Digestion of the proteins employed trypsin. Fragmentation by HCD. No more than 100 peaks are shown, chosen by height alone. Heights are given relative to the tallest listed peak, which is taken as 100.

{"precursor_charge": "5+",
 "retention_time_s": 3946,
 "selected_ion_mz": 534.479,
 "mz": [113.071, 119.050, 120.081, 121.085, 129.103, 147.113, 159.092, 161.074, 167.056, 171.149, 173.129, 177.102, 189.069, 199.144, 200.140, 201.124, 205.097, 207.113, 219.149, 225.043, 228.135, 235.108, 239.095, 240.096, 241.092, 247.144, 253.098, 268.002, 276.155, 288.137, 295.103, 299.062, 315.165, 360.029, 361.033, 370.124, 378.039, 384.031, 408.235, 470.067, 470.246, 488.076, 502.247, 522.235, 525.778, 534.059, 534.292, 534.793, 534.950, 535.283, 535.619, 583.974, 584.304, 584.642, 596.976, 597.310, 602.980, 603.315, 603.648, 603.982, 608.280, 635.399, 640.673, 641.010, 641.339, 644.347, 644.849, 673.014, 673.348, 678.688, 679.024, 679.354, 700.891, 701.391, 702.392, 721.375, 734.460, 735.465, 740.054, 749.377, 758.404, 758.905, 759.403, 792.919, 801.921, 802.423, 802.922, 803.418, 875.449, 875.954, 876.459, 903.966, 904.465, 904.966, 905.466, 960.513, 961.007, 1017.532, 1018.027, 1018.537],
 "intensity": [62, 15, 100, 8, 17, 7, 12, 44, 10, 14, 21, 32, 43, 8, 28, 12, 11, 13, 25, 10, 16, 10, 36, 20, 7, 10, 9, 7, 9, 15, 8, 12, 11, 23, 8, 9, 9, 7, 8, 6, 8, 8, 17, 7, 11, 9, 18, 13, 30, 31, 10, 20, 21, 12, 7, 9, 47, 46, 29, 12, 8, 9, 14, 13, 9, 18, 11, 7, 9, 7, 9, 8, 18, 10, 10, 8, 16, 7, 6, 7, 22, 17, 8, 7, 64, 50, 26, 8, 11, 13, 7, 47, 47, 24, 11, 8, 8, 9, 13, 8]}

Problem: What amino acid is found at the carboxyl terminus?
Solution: K = lysine.

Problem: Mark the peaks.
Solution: 147.11 = y1; 276.16 = y2; 502.25 = y4; 408.24 = y7++; 644.35 = y11++; 700.89 = y12++; 758.40 = y13++; 801.92 = y14++; 875.45 = y15++; 583.97 = y15+++; 903.97 = y16++; 602.98 = y16+++; 960.51 = y17++; 640.67 = y17+++; 1017.53 = y18++; 678.69 = y18+++; 189.07 = b2; 288.14 = b3; 522.24 = b5; 129.10 = y1-H2O; 792.92 = y14-H2O++; 161.07 = a2; 173.13 = internal-SI-CO; 177.10 = internal-GF-CO; 200.14 = internal-IN-CO; 201.12 = internal-SI; 205.10 = internal-GF; 207.11 = internal-FS-CO; 219.15 = internal-VF-CO; 228.14 = internal-IN; 235.11 = internal-FS; 247.14 = internal-VF; 315.17 = internal-SIN; 120.08 = Imm-F; 121.09 = Imm-F isotope; 584.30 = y15+++ isotope; 584.64 = y15+++ 2nd isotope; 603.32 = y16+++ isotope; 603.65 = y16+++ 2nd isotope; 603.98 = y16+++ 3rd isotope; 641.01 = y17+++ isotope; 641.34 = y17+++ 2nd isotope; 644.85 = y11++ isotope; 679.02 = y18+++ isotope; 679.35 = y18+++ 2nd isotope; 701.39 = y12++ isotope; 758.91 = y13++ isotope; 759.40 = y13++ 2nd isotope; 802.42 = y14++ isotope; 802.92 = y14++ 2nd isotope; 803.42 = y14++ 3rd isotope; 875.95 = y15++ isotope; 876.46 = y15++ 2nd isotope; 904.47 = y16++ isotope; 904.97 = y16++ 2nd isotope; 905.47 = y16++ 3rd isotope; 961.01 = y17++ isotope; 1018.03 = y18++ isotope; 1018.54 = y18++ 2nd isotope

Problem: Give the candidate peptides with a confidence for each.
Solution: GMVFSINLGFSDLTNKEGKKPEEK - 99%

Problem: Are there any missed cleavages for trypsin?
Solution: 2; cleavage was missed after K16 and K19.